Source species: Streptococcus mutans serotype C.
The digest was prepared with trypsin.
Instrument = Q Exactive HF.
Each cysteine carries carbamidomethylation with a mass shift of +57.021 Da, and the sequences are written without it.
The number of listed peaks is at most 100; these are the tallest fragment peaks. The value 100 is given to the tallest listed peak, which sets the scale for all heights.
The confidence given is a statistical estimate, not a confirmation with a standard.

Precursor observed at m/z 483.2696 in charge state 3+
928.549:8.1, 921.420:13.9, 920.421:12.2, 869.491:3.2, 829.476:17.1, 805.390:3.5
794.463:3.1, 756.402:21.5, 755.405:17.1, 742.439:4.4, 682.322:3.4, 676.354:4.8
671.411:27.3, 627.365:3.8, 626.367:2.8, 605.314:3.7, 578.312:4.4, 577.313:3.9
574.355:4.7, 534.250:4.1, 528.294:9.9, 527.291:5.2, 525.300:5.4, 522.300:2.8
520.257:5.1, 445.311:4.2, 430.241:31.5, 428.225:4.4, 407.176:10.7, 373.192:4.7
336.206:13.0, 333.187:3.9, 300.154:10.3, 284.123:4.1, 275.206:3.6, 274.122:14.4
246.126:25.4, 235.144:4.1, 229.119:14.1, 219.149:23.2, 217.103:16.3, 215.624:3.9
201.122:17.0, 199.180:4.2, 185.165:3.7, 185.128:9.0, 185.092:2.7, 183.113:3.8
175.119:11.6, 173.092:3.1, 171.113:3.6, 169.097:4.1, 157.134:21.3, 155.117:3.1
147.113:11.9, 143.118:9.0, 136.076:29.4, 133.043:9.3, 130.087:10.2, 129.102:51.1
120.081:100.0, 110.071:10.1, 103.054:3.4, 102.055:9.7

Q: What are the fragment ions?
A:
- 102.055: immonium E
- 120.081: immonium F
- 129.102: y1-H2O
- 130.087: y1-NH3
- 133.043: immonium C(cam)
- 147.113: y1
- 219.149: a2
- 275.206: y2
- 284.123: internal PEG
- 300.154: internal EGL
- 336.206: y6^2
- 373.192: internal VCL
- 407.176: b3
- 445.311: y4
- 520.257: b4
- 525.300: internal PEGLK
- 574.355: y5
- 671.411: y6
- 742.439: y7
- 829.476: y8
- 928.549: y9

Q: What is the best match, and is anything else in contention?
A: FVCLVSAPEGLKK [99%]
Another precursor seems to contribute: VRGDVVEIFPASR (3+, m/z 482.27): y1 175.119, y3 333.187, b4 428.225, y4 430.241, b5 527.291, b7 755.405